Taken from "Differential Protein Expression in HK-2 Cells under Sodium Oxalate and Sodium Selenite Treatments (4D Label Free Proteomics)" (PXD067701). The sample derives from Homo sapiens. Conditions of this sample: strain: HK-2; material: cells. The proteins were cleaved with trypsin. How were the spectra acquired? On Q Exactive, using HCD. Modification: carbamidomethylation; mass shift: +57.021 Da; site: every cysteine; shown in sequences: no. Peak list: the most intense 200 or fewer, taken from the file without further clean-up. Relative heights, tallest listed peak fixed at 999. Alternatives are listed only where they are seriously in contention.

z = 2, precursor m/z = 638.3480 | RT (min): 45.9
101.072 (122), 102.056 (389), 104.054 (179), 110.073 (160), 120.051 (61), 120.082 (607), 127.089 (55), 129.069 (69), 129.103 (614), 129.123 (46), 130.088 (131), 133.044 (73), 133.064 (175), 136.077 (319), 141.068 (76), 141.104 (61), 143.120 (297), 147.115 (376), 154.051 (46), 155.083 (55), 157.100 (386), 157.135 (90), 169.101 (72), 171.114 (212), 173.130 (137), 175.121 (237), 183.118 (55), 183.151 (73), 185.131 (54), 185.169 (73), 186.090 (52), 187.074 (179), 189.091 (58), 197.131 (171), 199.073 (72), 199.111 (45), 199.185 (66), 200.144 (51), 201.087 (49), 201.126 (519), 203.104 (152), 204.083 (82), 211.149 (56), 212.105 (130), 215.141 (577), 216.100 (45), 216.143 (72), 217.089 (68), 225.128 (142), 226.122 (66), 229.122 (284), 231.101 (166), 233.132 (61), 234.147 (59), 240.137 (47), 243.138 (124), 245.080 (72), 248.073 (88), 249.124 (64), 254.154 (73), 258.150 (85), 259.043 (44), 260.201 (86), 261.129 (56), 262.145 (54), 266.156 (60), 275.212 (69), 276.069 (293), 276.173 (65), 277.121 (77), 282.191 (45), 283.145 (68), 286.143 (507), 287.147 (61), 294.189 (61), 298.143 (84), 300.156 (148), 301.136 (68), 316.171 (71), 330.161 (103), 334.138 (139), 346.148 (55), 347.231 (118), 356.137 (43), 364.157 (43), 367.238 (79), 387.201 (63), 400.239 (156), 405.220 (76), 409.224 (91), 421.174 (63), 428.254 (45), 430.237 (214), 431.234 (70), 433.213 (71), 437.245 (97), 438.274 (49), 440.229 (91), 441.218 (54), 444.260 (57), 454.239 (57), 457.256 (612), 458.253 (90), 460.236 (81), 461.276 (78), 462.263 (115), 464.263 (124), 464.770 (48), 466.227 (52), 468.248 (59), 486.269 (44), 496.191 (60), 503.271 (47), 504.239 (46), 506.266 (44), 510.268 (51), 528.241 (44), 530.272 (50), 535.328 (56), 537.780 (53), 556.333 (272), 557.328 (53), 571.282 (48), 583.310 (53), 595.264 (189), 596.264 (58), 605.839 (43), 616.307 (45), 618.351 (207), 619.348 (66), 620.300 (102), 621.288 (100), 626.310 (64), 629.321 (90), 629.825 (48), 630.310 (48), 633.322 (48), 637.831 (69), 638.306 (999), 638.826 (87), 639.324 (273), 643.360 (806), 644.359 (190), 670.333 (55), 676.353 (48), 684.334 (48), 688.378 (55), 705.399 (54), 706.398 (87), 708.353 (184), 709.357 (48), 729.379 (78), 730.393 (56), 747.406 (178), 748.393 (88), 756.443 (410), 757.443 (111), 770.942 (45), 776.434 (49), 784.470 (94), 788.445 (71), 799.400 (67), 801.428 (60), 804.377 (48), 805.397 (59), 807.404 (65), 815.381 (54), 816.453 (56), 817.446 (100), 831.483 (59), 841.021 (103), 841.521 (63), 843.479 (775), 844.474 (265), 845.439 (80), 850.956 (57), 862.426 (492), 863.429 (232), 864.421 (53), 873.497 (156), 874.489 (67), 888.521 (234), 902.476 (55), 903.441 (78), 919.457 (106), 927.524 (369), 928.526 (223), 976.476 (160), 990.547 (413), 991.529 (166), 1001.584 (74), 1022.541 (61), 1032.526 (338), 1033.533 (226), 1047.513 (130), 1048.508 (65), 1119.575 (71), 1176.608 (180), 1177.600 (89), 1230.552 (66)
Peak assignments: 175.121 [y1 +R], 457.256 [y4 +GPQ], 643.360 [y6 +SV], 756.443 [y7 +L], 843.479 [y8 +S], 990.547 [y9 +F], 1176.608 [y11 +GE], 157.100 [b2 +VG], 286.143 [b3 +E], 433.213 [b4 +F], 440.229 [y4-NH3], 801.428 [b8-H2O], 129.103 [a2], 258.150 [a3], 405.220 [a4], 254.154 [internal VGP], 283.145 [internal GPQ], 364.157 [internal EFS], 421.174 [internal GEFS], 101.072 [imm(Q)], 102.056 [imm(E)], 120.082 [imm(F)], 287.147 [b3 M+1], 644.359 [y6 M+1], 757.443 [y7 M+1]
Best candidate: VGEFSLSVGPQR [secure, 99%]
Modifications: none
Calculated monoisotopic mass: 1274.6619 Da
Mass error: +15.3 ppm
Matched intensity: 27%
Backbone bonds with an ion: 8 of 11
From protein: 182 kDa tankyrase-1-binding protein (TNKS1BP1, Q9C0C2)
Location: 1087-1098
Precursor neutral mass: 1274.681 Da
Order not shown by the fragments: S7-V8, G9-Q11